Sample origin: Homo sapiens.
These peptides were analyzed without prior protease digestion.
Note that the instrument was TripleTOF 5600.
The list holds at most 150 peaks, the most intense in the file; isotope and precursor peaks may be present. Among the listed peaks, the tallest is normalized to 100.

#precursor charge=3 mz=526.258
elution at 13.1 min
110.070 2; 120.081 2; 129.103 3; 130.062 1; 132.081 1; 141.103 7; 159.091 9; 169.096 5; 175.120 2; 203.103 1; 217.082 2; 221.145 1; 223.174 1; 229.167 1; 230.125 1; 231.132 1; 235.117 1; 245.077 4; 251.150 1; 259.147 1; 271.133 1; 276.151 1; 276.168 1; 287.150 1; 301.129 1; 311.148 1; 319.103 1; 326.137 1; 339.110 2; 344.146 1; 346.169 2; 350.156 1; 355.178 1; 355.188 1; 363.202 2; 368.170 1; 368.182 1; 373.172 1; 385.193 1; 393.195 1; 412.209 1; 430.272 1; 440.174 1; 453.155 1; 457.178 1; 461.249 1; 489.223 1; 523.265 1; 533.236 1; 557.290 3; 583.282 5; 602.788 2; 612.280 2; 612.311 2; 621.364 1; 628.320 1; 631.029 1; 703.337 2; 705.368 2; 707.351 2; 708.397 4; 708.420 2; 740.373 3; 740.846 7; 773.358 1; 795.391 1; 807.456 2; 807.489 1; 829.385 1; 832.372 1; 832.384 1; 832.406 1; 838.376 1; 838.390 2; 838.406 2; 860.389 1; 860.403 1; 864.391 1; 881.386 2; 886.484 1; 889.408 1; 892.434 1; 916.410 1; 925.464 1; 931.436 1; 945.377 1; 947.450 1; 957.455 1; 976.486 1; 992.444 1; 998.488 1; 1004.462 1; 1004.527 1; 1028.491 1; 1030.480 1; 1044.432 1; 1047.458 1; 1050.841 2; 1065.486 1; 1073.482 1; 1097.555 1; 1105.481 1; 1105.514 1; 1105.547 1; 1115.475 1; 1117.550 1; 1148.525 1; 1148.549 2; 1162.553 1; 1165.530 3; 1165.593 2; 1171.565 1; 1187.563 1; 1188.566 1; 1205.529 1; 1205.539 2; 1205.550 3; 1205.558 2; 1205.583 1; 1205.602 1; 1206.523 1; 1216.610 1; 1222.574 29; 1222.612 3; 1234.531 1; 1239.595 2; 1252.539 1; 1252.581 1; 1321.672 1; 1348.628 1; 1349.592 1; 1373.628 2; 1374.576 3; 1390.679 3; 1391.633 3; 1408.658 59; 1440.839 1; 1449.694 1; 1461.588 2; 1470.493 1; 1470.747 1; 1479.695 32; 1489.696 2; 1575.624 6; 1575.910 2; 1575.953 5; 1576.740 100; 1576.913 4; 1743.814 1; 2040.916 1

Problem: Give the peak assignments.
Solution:
175.120 → y1
276.168 → y2
363.202 → y3
707.351 → y6
838.390 → y7
1222.574 → y12
1408.658 → y13
1479.695 → y14
169.096 → b2
355.178 → b3
412.209 → b4
1028.491 → b11
259.147 → y2-NH3
346.169 → y3-NH3
976.486 → y8-H2O
1148.549 → y11-NH3
1205.550 → y12-NH3
602.788 → y12-H2O++
1391.633 → y13-NH3
141.103 → a2
1576.740 → parent
301.129 → WGG internal
159.091 → imm. W

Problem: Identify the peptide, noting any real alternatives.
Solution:
#1 PAWGGGGRMGTWSTR: 99%

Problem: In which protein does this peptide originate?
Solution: B-lymphocyte antigen CD19 (CD19, P15391), residues 542 to 556.

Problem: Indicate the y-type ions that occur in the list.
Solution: y1, y2, y3, y6, y7, y12, y13 and y14.

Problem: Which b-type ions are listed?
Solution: b2, b3, b4 and b11.